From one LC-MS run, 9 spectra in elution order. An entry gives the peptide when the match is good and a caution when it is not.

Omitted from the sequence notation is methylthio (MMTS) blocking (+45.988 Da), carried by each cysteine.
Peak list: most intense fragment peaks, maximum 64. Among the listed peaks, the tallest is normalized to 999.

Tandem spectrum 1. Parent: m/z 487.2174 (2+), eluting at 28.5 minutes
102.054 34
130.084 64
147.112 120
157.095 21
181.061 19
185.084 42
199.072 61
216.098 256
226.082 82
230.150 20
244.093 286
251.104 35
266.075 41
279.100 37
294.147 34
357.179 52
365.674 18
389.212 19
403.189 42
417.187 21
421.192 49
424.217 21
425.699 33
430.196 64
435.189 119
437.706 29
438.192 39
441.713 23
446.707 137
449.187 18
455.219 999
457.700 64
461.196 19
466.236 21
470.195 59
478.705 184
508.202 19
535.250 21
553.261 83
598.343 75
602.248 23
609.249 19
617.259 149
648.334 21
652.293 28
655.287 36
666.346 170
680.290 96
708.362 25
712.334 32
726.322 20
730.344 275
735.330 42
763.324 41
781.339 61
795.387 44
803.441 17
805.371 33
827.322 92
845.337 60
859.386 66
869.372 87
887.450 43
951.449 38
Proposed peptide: NEIETAM[+15.9949]K, carrying a sodium ion in place of a proton (+21.982 Da) at an undetermined site (good, 90%)
Protein's organism: Heligmosomoides polygyrus
Neutral mass: 972.420 Da
Annotation:
| m/z | ion |
|---|---|
| 147.112 | y1 |
| 294.147 | y2 |
| 466.236 | y4 |
| 617.259 | y5 |
| 730.344 | y6 |
| 365.674 | y6²⁺ |
| 859.386 | y7 |
| 430.196 | y7²⁺ |
| 244.093 | b2 |
| 357.179 | b3 |
| 508.202 | b4 |
| 609.249 | b5 |
| 680.290 | b6 |
| 827.322 | b7 |
| 130.084 | y1-NH3 |
| 230.150 | y2-CH4SO |
| 553.261 | y5-CH4SO |
| 666.346 | y6-CH4SO |
| 712.334 | y6-H2O |
| 795.387 | y7-CH4SO |
| 421.192 | y7-H2O²⁺ |
| 226.082 | b2-H2O |
| 763.324 | b7-CH4SO |
| 216.098 | a2 |
| 652.293 | a6 |
| 455.219 | precursor-CH4SO²⁺ |
| 478.705 | precursor-NH3²⁺ |
| 102.054 | imm. E |

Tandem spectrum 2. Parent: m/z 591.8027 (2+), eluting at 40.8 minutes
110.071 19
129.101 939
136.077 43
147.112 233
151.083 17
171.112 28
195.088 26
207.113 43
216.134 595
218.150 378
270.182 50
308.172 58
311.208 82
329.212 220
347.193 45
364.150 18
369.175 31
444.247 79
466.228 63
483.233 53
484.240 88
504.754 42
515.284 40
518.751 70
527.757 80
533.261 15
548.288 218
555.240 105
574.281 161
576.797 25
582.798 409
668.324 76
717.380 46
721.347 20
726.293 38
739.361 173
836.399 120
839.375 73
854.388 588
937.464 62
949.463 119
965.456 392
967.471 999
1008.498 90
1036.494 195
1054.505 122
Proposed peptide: SKIDALGEEAK + a sodium ion in place of a proton (+21.982 Da) (site open) (good, 90%)
Protein's organism: Heligmosomoides polygyrus
Neutral mass: 1181.591 Da
Annotation:
| m/z | ion |
|---|---|
| 147.112 | y1 |
| 218.150 | y2 |
| 347.193 | y3 |
| 555.240 | y5 |
| 668.324 | y6 |
| 739.361 | y7 |
| 854.388 | y8 |
| 967.471 | y9 |
| 484.240 | y9²⁺ |
| 548.288 | y10²⁺ |
| 216.134 | b2 |
| 444.247 | b4 |
| 515.284 | b5 |
| 965.456 | b9 |
| 483.233 | b9²⁺ |
| 1036.494 | b10 |
| 518.751 | b10²⁺ |
| 129.101 | y1-H2O |
| 721.347 | y7-H2O |
| 949.463 | y9-H2O |
| 311.208 | b3-H2O |
| 937.464 | a9 |
| 1008.498 | a10 |
| 582.798 | precursor-H2O²⁺ |
| 171.112 | int LG |

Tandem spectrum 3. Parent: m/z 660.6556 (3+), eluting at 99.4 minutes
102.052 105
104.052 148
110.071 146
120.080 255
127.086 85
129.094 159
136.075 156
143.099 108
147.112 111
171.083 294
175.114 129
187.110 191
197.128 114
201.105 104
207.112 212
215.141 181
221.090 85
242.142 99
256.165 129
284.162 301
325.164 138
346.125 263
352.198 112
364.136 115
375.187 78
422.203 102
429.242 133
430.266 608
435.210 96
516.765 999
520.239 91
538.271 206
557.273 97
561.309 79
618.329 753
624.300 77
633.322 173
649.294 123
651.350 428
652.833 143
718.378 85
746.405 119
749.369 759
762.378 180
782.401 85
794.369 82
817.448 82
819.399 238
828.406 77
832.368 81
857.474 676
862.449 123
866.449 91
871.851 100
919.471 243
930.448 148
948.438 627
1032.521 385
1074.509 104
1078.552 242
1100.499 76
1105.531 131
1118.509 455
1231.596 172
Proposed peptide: GPP[+15.9949]GPP[+15.9949]GGLGEP[+15.9949]GLMGMP[+15.9949]GLK (fair, 65%)
Neutral mass: 1978.945 Da
Annotation:
| m/z | ion |
|---|---|
| 147.112 | y1 |
| 430.266 | y4 |
| 561.309 | y5 |
| 618.329 | y6 |
| 749.369 | y7 |
| 375.187 | y7²⁺ |
| 862.449 | y8 |
| 919.471 | y9 |
| 1032.521 | y10 |
| 516.765 | y10²⁺ |
| 828.406 | y17²⁺ |
| 422.203 | b5 |
| 649.294 | b8 |
| 762.378 | b9 |
| 819.399 | b10 |
| 948.438 | b11 |
| 1118.509 | b13 |
| 1231.596 | b14 |
| 1100.499 | b13-H2O |
| 127.086 | a2 |
| 284.162 | int P[+15.9949]GL |
| 104.052 | imm. M |

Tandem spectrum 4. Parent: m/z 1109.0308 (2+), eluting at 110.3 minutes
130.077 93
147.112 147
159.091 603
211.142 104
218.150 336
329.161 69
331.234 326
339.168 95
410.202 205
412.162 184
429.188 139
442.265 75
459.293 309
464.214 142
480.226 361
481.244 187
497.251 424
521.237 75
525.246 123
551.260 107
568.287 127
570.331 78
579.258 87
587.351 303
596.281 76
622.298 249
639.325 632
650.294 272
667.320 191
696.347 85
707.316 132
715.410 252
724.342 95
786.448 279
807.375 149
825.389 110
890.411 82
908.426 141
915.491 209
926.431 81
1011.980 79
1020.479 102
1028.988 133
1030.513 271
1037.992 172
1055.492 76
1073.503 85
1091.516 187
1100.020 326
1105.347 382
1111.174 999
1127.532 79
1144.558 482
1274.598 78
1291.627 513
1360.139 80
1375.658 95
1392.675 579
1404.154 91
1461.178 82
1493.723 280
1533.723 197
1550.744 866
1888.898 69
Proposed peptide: AAWD[-18.0106]QLGTTFNDEAQQQLAK (good, 85%)
Molecular formula: C97H145N27O33
Neutral mass: 2216.047 Da
Residues whose order the peaks leave open: D4-L6
Annotation:
| m/z | ion |
|---|---|
| 147.112 | y1 |
| 218.150 | y2 |
| 331.234 | y3 |
| 459.293 | y4 |
| 587.351 | y5 |
| 715.410 | y6 |
| 786.448 | y7 |
| 915.491 | y8 |
| 1030.513 | y9 |
| 1144.558 | y10 |
| 1291.627 | y11 |
| 1392.675 | y12 |
| 1493.723 | y13 |
| 1550.744 | y14 |
| 1888.898 | y17 |
| 1037.992 | y18²⁺ |
| 329.161 | b3 |
| 667.320 | b6 |
| 724.342 | b7 |
| 825.389 | b8 |
| 926.431 | b9 |
| 1073.503 | b10 |
| 442.265 | y4-NH3 |
| 1127.532 | y10-NH3 |
| 1274.598 | y11-NH3 |
| 1375.658 | y12-NH3 |
| 1533.723 | y14-NH3 |
| 1028.988 | y18-H2O²⁺ |
| 650.294 | b6-NH3 |
| 707.316 | b7-NH3 |
| 807.375 | b8-H2O |
| 908.426 | b9-H2O |
| 1055.492 | b10-H2O |
| 639.325 | a6 |
| 696.347 | a7 |
| 1100.020 | precursor-H2O²⁺ |
| 339.168 | int D[-18.0106]QL |
| 412.162 | int WD[-18.0106]Q |
| 464.214 | int TTFN |
| 525.246 | int WD[-18.0106]QL |
| 159.091 | imm. W |

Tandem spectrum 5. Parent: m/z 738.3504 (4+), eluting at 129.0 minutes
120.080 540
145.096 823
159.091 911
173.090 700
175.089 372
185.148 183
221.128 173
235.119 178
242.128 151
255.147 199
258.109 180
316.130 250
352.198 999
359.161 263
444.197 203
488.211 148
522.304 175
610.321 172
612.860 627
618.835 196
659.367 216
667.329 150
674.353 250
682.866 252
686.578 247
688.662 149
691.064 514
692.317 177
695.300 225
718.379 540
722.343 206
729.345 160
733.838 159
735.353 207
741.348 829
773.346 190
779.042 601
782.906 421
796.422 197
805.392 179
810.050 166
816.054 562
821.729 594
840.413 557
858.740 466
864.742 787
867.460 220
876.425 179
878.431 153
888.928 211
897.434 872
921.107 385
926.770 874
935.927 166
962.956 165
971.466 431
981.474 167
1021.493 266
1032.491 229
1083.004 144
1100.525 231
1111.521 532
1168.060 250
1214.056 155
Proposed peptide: not identified
Neutral mass: 2949.372 Da

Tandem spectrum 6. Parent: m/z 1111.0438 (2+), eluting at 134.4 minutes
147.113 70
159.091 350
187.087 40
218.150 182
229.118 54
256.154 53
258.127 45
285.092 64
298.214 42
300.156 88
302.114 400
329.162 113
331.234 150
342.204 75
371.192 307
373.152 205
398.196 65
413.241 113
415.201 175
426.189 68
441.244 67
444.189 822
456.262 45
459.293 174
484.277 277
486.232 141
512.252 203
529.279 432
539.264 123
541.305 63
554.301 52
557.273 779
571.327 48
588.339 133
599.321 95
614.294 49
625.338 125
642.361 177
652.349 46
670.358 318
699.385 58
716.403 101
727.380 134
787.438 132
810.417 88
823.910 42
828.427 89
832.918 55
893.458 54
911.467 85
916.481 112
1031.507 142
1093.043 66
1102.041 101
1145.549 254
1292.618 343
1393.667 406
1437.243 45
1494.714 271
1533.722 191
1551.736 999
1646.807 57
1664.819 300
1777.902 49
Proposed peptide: AAWDLLGTTFNDEAQQ[+0.9840]QLAK (good, 95%)
Molecular formula: C98H149N25O34
Protein's organism: Heligmosomoides polygyrus
Neutral mass: 2220.073 Da
Residues whose order the peaks leave open: A1-W3
Annotation:
| m/z | ion |
|---|---|
| 147.113 | y1 |
| 218.150 | y2 |
| 331.234 | y3 |
| 459.293 | y4 |
| 588.339 | y5 |
| 716.403 | y6 |
| 787.438 | y7 |
| 916.481 | y8 |
| 1031.507 | y9 |
| 1145.549 | y10 |
| 1292.618 | y11 |
| 1393.667 | y12 |
| 1494.714 | y13 |
| 1551.736 | y14 |
| 1664.819 | y15 |
| 832.918 | y15²⁺ |
| 1777.902 | y16 |
| 329.162 | b3 |
| 444.189 | b4 |
| 557.273 | b5 |
| 670.358 | b6 |
| 727.380 | b7 |
| 828.427 | b8 |
| 1533.722 | y14-H2O |
| 1646.807 | y15-H2O |
| 823.910 | y15-H2O²⁺ |
| 539.264 | b5-H2O |
| 652.349 | b6-H2O |
| 810.417 | b8-H2O |
| 911.467 | b9-H2O |
| 529.279 | a5 |
| 642.361 | a6 |
| 699.385 | a7 |
| 1102.041 | precursor-H2O²⁺ |
| 229.118 | int DL |
| 258.127 | int AW |
| 302.114 | int WD |
| 342.204 | int DLL |
| 371.192 | int Q[+0.9840]QL |
| 373.152 | int AWD |
| 415.201 | int WDL |
| 159.091 | imm. W |

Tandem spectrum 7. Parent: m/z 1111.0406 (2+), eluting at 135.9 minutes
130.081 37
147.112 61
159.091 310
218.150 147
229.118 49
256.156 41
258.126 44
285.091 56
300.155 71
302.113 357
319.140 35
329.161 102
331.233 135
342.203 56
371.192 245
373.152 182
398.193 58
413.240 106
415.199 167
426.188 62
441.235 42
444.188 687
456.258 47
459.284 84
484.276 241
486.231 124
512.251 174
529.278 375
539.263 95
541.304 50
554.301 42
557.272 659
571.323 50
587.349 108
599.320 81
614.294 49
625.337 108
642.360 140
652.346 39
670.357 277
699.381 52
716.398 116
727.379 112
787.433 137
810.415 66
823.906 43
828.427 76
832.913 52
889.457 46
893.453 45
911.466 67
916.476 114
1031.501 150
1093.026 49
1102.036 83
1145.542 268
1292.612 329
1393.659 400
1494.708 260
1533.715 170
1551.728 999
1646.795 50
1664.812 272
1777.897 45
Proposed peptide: AAWDLLGTTFNDEAQ[+0.9840]QQLAK (good, 95%)
Molecular formula: C98H149N25O34
Protein's organism: Heligmosomoides polygyrus
Neutral mass: 2220.067 Da
Residues whose order the peaks leave open: A1-W3
Annotation:
| m/z | ion |
|---|---|
| 147.112 | y1 |
| 218.150 | y2 |
| 331.233 | y3 |
| 587.349 | y5 |
| 716.398 | y6 |
| 787.433 | y7 |
| 916.476 | y8 |
| 1031.501 | y9 |
| 1145.542 | y10 |
| 1292.612 | y11 |
| 1393.659 | y12 |
| 1494.708 | y13 |
| 1551.728 | y14 |
| 1664.812 | y15 |
| 832.913 | y15²⁺ |
| 1777.897 | y16 |
| 889.457 | y16²⁺ |
| 329.161 | b3 |
| 444.188 | b4 |
| 557.272 | b5 |
| 670.357 | b6 |
| 727.379 | b7 |
| 828.427 | b8 |
| 1533.715 | y14-H2O |
| 1646.795 | y15-H2O |
| 823.906 | y15-H2O²⁺ |
| 539.263 | b5-H2O |
| 652.346 | b6-H2O |
| 810.415 | b8-H2O |
| 911.466 | b9-H2O |
| 529.278 | a5 |
| 642.360 | a6 |
| 699.381 | a7 |
| 1102.036 | precursor-H2O²⁺ |
| 229.118 | int DL |
| 258.126 | int AW |
| 302.113 | int WD |
| 342.203 | int DLL |
| 373.152 | int AWD |
| 415.199 | int WDL |
| 486.231 | int AWDL |
| 159.091 | imm. W |

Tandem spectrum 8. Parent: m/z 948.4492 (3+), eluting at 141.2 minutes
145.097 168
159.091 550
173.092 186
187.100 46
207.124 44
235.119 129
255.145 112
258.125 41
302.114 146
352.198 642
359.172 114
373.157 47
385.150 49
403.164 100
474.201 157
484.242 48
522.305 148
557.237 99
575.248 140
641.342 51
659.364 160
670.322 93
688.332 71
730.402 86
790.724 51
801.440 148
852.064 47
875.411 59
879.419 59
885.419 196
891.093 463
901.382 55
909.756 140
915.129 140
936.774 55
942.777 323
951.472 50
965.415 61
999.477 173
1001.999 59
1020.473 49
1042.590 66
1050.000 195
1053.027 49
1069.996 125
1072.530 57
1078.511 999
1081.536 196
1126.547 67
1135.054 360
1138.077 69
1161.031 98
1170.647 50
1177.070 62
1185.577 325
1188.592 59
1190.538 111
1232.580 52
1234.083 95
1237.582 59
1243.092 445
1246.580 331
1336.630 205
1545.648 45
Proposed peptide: TAWDTLGTTFNDEAQQQLAAHGLPHV + a sodium ion in place of a proton (+21.982 Da) (site open) (good, 90%)
Neutral mass: 2842.326 Da
Annotation:
| m/z | ion |
|---|---|
| 255.145 | y2 |
| 352.198 | y3 |
| 522.305 | y5 |
| 659.364 | y6 |
| 730.402 | y7 |
| 801.440 | y8 |
| 1042.590 | y10 |
| 1170.647 | y11 |
| 875.411 | y16²⁺ |
| 999.477 | y18²⁺ |
| 1050.000 | y19²⁺ |
| 1078.511 | y20²⁺ |
| 1135.054 | y21²⁺ |
| 1185.577 | y22²⁺ |
| 1243.092 | y23²⁺ |
| 891.093 | y24³⁺ |
| 173.092 | b2 |
| 359.172 | b3 |
| 474.201 | b4 |
| 575.248 | b5 |
| 688.332 | b6 |
| 1545.648 | b14 |
| 1246.580 | b23²⁺ |
| 641.342 | y12-NH3²⁺ |
| 1069.996 | y20-NH3²⁺ |
| 1126.547 | y21-NH3²⁺ |
| 1177.070 | y22-NH3²⁺ |
| 1234.083 | y23-H2O²⁺ |
| 557.237 | b5-H2O |
| 670.322 | b6-H2O |
| 1237.582 | b23-H2O²⁺ |
| 145.097 | a2 |
| 942.777 | precursor-NH3³⁺ |
| 207.124 | int PH-CO |
| 235.119 | int PH |
| 258.125 | int AW |
| 302.114 | int WD |
| 385.150 | int WDT-H2O |
| 403.164 | int WDT |
| 159.091 | imm. W |

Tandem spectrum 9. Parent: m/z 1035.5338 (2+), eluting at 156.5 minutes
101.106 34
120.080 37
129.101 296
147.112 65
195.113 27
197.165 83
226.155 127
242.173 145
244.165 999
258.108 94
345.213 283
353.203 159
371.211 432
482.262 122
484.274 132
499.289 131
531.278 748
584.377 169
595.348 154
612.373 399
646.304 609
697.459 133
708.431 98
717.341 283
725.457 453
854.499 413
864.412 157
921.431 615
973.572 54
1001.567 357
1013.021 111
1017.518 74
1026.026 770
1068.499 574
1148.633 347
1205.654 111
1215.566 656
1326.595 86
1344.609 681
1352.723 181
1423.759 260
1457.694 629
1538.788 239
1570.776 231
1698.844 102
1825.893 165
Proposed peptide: KLEQLLEFFGFAN[+0.9840]GETPK with an M+1 precursor (good, 90%)
Molecular formula: C97H145N21O29
Protein's organism: Heligmosomoides polygyrus
Neutral mass: 2069.053 Da (M+1 peak)
Residues whose order the peaks leave open: K1-E3, G14-E15
Annotation:
| m/z | ion |
|---|---|
| 147.112 | y1 |
| 244.165 | y2 |
| 345.213 | y3 |
| 531.278 | y5 |
| 646.304 | y6 |
| 717.341 | y7 |
| 864.412 | y8 |
| 921.431 | y9 |
| 1068.499 | y10 |
| 1215.566 | y11 |
| 1344.609 | y12 |
| 1457.694 | y13 |
| 1570.776 | y14 |
| 1698.844 | y15 |
| 499.289 | b4 |
| 612.373 | b5 |
| 725.457 | b6 |
| 854.499 | b7 |
| 1001.567 | b8 |
| 1148.633 | b9 |
| 1205.654 | b10 |
| 1352.723 | b11 |
| 1423.759 | b12 |
| 1538.788 | b13 |
| 1825.893 | b16 |
| 129.101 | y1-H2O |
| 226.155 | y2-H2O |
| 1326.595 | y12-H2O |
| 482.262 | b4-NH3 |
| 595.348 | b5-NH3 |
| 708.431 | b6-NH3 |
| 101.106 | a1 |
| 584.377 | a5 |
| 697.459 | a6 |
| 973.572 | a8 |
| 1026.026 | precursor-H2O²⁺ |
| 258.108 | int EQ |
| 484.274 | int LEQL |
| 120.080 | imm. F |

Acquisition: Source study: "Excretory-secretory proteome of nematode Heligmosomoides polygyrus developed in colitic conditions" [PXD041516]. The sample was prepared from Heligmosomoides polygyrus bakeri. L4 larvae collected 6 days post infection, cultured in vitro by sex; excretory-secretory proteins trypsin digested; LC-MS/MS on LTQ Orbitrap Elite (HCD); Mascot search against NCBInr Nematoda. Sample details: material: excretory-secretory products; time: L4 stage (6 days post infection). Proteolysis: trypsin. The experiment used LTQ Orbitrap Elite as its mass spectrometer.